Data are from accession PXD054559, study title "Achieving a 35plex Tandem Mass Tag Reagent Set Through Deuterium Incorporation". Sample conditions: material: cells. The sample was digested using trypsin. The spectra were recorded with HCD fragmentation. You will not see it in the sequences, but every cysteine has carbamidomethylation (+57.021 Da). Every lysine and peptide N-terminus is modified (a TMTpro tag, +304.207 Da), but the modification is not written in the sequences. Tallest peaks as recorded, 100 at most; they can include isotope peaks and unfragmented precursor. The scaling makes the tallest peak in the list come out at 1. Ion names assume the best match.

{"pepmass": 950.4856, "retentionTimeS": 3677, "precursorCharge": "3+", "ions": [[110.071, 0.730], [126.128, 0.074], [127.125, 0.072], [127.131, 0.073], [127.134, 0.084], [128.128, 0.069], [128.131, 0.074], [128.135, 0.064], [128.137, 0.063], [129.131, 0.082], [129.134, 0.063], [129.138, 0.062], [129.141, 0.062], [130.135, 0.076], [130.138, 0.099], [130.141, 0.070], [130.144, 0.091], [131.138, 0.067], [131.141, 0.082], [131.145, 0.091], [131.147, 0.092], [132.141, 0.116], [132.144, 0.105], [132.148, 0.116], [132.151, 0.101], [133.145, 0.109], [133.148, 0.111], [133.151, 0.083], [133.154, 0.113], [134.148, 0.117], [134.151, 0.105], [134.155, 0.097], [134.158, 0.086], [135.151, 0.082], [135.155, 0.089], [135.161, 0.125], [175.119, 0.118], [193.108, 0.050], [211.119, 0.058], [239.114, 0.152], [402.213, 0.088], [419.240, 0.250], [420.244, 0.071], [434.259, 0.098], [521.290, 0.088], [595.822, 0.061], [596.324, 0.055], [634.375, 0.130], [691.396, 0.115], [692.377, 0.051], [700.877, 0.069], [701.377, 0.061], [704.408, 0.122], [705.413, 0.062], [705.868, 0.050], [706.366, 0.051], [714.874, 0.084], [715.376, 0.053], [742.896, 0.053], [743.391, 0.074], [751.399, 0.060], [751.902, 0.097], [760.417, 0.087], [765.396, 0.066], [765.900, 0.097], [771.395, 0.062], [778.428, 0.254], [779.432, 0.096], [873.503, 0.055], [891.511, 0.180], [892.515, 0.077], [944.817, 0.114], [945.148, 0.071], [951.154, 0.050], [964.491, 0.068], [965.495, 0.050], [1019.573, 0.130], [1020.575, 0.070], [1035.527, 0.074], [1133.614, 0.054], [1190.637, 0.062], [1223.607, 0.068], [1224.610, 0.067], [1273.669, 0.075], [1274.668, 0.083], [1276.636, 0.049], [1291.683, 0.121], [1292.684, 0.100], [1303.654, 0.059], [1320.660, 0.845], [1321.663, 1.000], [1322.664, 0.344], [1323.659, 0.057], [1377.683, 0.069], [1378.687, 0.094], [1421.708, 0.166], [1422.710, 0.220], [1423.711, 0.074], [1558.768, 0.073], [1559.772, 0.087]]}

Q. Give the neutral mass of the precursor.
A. Result 2848.435 Da; calc: (m/z − 1.00728) × 3.

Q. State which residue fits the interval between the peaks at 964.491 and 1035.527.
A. The separation is 71.036, consistent with alanine (A) at residue mass 71.037.

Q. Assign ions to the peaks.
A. 110.07 imm H; 126.13 tag reporter; 127.13 tag reporter; 127.13 tag reporter; 127.13 tag reporter; 128.13 tag reporter; 128.13 tag reporter; 128.14 tag reporter; 128.14 tag reporter; 129.13 tag reporter; 129.13 tag reporter; 129.14 tag reporter; 129.14 tag reporter; 130.14 tag reporter; 130.14 tag reporter; 130.14 tag reporter; 130.14 tag reporter; 131.14 tag reporter; 131.14 tag reporter; 131.15 tag reporter; 131.15 tag reporter; 132.14 tag reporter; 132.14 tag reporter; 132.15 tag reporter; 132.15 tag reporter; 133.15 tag reporter; 133.15 tag reporter; 133.15 tag reporter; 133.15 tag reporter; 134.15 tag reporter; 134.15 tag reporter; 134.16 tag reporter; 134.16 tag reporter; 135.15 tag reporter; 135.16 tag reporter; 135.16 tag reporter; 175.12 y1+; 211.12 internal TH-CO; 239.11 internal TH; 402.21 y3-NH3+; 419.24 y3+; 420.24 y3+ isotope; 434.26 b1+; 521.29 b2+; 634.38 b3+; 691.40 b4+; 704.41 y6+; 705.41 y6+ isotope; 705.87 b11-H2O++; 706.37 b11-NH3++; 714.87 b11++; 715.38 b11++ isotope; 760.42 b5-H2O+; 765.40 b12++; 765.90 b12++ isotope; 778.43 b5+; 779.43 b5+ isotope; 873.50 b6-H2O+; 891.51 b6+; 892.52 b6+ isotope; 944.82 precursor-NH3+++; 945.15 precursor-NH3+++ isotope; 964.49 y8+; 965.50 y8+ isotope; 1019.57 b7+; 1020.58 b7+ isotope; 1035.53 y9+; 1133.61 b8+; 1190.64 b9+; 1223.61 y11+; 1224.61 y11+ isotope; 1273.67 b10-H2O+; 1274.67 b10-H2O+ isotope; 1291.68 b10+; 1292.68 b10+ isotope; 1320.66 y12+; 1321.66 y12+ isotope; 1322.66 y12+ 2nd isotope; 1323.66 y12+ 3rd isotope; 1421.71 y13+; 1422.71 y13+ isotope; 1423.71 y13+ 2nd isotope; 1558.77 y14+; 1559.77 y14+ isotope

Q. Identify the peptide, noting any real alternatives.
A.
1. ESIGSLQNGTHTPSTAMETAIPFR (very strong)